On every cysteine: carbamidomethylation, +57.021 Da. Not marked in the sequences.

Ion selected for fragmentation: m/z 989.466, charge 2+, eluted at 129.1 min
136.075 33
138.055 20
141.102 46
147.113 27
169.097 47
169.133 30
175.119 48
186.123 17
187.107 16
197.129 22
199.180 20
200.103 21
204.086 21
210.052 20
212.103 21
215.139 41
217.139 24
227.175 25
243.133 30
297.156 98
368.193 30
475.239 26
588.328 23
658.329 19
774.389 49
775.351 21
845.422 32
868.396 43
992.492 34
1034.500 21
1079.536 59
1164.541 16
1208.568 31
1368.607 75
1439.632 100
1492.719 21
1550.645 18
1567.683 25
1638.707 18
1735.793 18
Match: LEPAQACESFAGEIWNR
Match confidence: high, 99%
Theoretical neutral mass: 1976.9051 Da | Intensity explained: 71% | Source protein: Innexin-2 (inx-2, Q9U3K5) | Location: 150-166 | Species: Caenorhabditis elegans
Ion assignments: y12+ (1439.63) | PAQ internal (297.16) | y11+ (1368.61) | y9+ (1079.54) | y6+ (774.39) | y1+ (175.12) | PA internal (169.10) | PA-CO internal (141.10) | y15++ (868.40) | a2+ (215.14) | y8+ (992.49) | y7+ (845.42) | y10+ (1208.57) | b2+ (243.13) | PAQA internal (368.19) | y3+ (475.24) | y13+ (1567.68) | y4+ (588.33) | AQ internal (200.10) | y13-H2O++ (775.35) | y14+ (1638.71) | y15+ (1735.79) | y13-NH3+ (1550.65)

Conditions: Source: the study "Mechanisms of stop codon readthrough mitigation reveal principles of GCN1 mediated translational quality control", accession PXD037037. Species listed for the study: Caenorhabditis elegans and Homo sapiens. Enzymatic digestion was performed using trypsin. MS/MS on Q Exactive HF, fragmentation by HCD.